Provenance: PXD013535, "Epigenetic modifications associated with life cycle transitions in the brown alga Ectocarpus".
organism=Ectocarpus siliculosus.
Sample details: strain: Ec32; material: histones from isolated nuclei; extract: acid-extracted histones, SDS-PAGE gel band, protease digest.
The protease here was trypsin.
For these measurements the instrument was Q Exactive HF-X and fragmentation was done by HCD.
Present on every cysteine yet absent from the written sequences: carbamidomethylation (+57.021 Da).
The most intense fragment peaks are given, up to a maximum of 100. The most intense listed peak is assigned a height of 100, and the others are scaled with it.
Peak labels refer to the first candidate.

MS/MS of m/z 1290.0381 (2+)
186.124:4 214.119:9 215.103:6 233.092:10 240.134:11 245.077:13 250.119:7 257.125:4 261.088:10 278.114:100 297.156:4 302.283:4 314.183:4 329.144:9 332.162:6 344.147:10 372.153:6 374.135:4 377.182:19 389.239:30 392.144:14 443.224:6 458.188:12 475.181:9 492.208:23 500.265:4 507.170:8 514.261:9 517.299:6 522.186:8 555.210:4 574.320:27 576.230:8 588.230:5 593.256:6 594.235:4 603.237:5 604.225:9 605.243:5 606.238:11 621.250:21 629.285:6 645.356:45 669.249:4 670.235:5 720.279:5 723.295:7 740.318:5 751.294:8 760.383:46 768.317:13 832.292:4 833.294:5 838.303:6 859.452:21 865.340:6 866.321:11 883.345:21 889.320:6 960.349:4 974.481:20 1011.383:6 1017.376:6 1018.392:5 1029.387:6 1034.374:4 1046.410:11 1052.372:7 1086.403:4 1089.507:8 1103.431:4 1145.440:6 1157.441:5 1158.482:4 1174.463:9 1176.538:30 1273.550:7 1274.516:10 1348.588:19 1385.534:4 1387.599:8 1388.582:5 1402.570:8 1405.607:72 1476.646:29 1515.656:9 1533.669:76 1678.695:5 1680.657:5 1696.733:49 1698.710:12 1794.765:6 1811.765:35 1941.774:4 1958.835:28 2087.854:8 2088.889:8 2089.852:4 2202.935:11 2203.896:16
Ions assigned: 389.239 y3 | 517.299 y4 | 574.320 y5 | 645.356 y6 | 760.383 y7 | 859.452 y8 | 974.481 y9 | 1089.507 y10 | 1176.538 y11 | 1348.588 y13 | 1405.607 y14 | 1476.646 y15 | 1533.669 y16 | 1696.733 y17 | 1811.765 y18 | 1958.835 y19 | 2087.854 y20 | 278.114 b2 | 377.182 b3 | 492.208 b4 | 621.250 b5 | 768.317 b6 | 883.345 b7 | 1046.410 b8 | 1103.431 b9 | 1174.463 b10 | 1273.550 y12-H2O | 1387.599 y14-H2O | 1388.582 y14-NH3 | 1515.656 y16-H2O | 261.088 b2-NH3 | 475.181 b4-NH3 | 603.237 b5-H2O | 604.225 b5-NH3 | 751.294 b6-NH3 | 865.340 b7-H2O | 866.321 b7-NH3 | 1029.387 b8-NH3 | 1086.403 b9-NH3 | 1157.441 b10-NH3 | 1385.534 b13-H2O | 250.119 a2 | 593.256 a5 | 186.124 NV-CO internal | 214.119 NV internal | 215.103 VD internal | 245.077 DE internal | 257.125 AGQ internal | 314.183 GQK internal | 329.144 NVD internal | 344.147 VDE internal | 372.153 DAGQ internal | 374.135 DEF-H2O internal | 392.144 DEF internal | 443.224 GQKE internal | 458.188 NVDE internal | 507.170 DEFD internal | 555.210 EFDY internal
Shortlist: {"YNVDEFDYGAGGDSDDVDAGQKEL": 0.99}
Formula: C109H155N27O46; Theoretical neutral mass: 2578.0620 Da; Mass error: -0.1 ppm; Matched intensity: 78%; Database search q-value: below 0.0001; Protein match: VOC domain-containing protein (Esi_0020_0105, D8LHX0); Species: Ectocarpus siliculosus; Neutral mass: 2578.062 Da